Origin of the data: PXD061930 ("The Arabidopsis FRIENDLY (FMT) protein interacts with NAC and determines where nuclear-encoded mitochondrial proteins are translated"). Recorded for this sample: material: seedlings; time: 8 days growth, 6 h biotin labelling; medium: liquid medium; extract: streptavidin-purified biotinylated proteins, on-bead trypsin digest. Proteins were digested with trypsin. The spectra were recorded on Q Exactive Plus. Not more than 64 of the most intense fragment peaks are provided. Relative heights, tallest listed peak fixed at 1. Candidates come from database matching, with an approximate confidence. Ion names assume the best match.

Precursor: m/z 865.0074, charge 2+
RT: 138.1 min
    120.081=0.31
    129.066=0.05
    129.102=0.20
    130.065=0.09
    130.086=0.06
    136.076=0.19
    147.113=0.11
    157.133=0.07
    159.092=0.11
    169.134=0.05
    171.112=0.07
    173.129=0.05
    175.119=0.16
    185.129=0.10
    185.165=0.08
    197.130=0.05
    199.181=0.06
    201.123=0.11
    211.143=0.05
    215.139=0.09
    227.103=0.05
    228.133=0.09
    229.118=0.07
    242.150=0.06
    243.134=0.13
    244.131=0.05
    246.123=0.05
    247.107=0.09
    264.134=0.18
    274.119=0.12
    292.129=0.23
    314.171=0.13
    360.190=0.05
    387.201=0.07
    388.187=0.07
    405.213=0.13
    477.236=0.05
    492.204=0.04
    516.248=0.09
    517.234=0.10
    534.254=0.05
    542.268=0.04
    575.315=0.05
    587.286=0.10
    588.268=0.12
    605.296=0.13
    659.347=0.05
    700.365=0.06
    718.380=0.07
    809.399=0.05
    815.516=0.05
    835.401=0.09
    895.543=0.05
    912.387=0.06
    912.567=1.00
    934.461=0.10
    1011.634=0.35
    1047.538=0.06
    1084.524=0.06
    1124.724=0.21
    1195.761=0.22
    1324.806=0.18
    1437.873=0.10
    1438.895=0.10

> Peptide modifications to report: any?
No modification to report.

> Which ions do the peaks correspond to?
175.119 y1, 815.516 y7, 912.567 y8, 1011.634 y9, 1124.724 y10, 1195.761 y11, 1324.806 y12, 1437.873 y13, 292.129 b2, 405.213 b3, 534.254 b4, 605.296 b5, 718.380 b6, 895.543 y8-17, 274.119 b2-18, 387.201 b3-18, 388.187 b3-17, 516.248 b4-18, 517.234 b4-17, 587.286 b5-18, 588.268 b5-17, 700.365 b6-18, 264.134 a2, 157.133 internal AI-28, 169.134 internal VP-28, 171.112 internal AV, 185.129 internal AI, 197.130 internal VP, 215.139 internal IE-28, 243.134 internal IE, 314.171 internal IEA, 477.236 internal YIEA, 120.081 immonium F, 136.076 immonium Y

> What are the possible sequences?
#1 QYIEAIVPPFIAVLR (firm)